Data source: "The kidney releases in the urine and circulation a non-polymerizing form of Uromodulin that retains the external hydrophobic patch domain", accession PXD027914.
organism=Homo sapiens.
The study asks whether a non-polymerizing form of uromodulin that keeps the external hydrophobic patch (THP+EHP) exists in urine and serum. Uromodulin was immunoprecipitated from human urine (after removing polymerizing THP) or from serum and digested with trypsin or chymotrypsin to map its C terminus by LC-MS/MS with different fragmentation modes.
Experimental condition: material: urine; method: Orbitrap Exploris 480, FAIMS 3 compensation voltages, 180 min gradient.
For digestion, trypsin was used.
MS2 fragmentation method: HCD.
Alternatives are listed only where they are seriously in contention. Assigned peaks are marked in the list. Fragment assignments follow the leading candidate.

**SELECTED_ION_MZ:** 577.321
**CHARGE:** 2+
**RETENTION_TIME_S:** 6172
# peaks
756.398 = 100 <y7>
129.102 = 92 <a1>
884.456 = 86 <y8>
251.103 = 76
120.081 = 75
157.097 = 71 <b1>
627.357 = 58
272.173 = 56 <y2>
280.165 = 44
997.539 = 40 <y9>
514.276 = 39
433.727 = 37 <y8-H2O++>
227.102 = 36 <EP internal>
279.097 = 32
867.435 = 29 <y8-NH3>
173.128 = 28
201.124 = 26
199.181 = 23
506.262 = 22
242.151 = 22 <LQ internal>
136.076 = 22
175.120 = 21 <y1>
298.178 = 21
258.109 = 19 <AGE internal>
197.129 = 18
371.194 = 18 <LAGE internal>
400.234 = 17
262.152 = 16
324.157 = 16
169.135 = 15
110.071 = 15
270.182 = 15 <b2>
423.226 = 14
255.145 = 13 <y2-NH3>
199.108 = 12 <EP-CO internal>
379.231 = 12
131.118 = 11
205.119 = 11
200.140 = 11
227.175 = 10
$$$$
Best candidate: [Carbamyl]-ILQNLAGEPR
Chance of being right: 0.90
Modifications: carbamylation on the N-terminus
Molecular formula: C49H84N16O16
Calculated monoisotopic mass: 1152.6251 Da
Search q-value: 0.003
From protein: Protein unc-80 homolog (UNC80, Q8N2C7)
Measured neutral mass: 1152.627 Da